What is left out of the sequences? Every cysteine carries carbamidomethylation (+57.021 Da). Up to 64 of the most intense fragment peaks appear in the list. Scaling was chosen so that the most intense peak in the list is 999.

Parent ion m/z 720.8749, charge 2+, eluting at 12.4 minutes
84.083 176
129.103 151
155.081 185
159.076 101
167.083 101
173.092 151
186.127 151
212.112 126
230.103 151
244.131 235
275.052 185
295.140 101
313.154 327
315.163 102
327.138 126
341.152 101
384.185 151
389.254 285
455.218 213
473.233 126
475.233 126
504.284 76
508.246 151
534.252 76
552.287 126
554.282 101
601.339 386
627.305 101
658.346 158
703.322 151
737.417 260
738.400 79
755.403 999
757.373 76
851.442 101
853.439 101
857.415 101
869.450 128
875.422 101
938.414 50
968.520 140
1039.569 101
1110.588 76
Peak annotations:
y1-H2O	129.103
PG internal	155.081
b2	159.076
AT internal	173.092
ATA internal	244.131
b4-H2O	313.154
b5-H2O	384.185
y4	389.254
b6-H2O	455.218
b6	473.233
y5	504.284
b7-H2O	554.282
y6	601.339
y7	658.346
y8	755.403
y9-H2O	851.442
y9	869.450
y10	968.520
y11	1039.569
y12	1110.588
Match: ASATAAVNPGPDGKGK - near certain, 99%
Formula: C60H101N19O22; Calculated monoisotopic mass: 1439.7369 Da; Error: -1.1 ppm; Share of listed intensity explained: 60%; Cleavages seen: 10 of 15; Protein: Beta-crystallin B1 (CRYBB1, P07318); Residues: 8-23; Taxon: Bos taurus; Neutral mass: 1439.735 Da; Residues the ladder does not order: A1-S2, A3-T4, G13-K16

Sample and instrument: Sample from Bos taurus. Digestion: trypsin. Acquisition was done on TripleTOF 5600.